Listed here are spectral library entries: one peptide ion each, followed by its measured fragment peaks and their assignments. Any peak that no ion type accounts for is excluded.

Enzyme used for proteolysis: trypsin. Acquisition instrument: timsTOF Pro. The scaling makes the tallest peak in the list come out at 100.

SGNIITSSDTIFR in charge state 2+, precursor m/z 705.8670
259.100   15 = b3; 322.184   2 = y2; 344.191   14 = a4; 372.185   13 = b4; 457.273   6 = a5
468.242   5 = b5-NH3; 485.266   10 = b5; 536.318   15 = y4; 586.309   3 = b6; 651.345   4 = y5
738.375   17 = y6; 825.405   27 = y7; 908.433   6 = y8-H2O; 926.454   100 = y8; 1021.542   3 = y9-H2O
1039.537   74 = y9; 1152.620   5 = y10
Confidence: almost certain

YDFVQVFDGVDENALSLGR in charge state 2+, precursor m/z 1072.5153
426.165   8 = b3; 432.254   7 = y4; 497.236   2 = a4; 525.233   5 = b4; 545.337   2 = y5
616.375   3 = y6; 653.291   6 = b5; 730.423   3 = y7; 734.338   3 = b6-H2O; 752.359   16 = b6
801.395   3 = y15-H2O^2; 810.407   3 = y15^2; 859.466   2 = y8; 899.430   4 = b7; 974.490   8 = y9
1014.447   5 = b8; 1130.575   8 = y11; 1245.595   5 = y12; 1392.678   8 = y13; 1491.752   3 = y14
1619.805   6 = y15; 1865.936   3 = y17; 2144.025   100 = p
Confidence: almost certain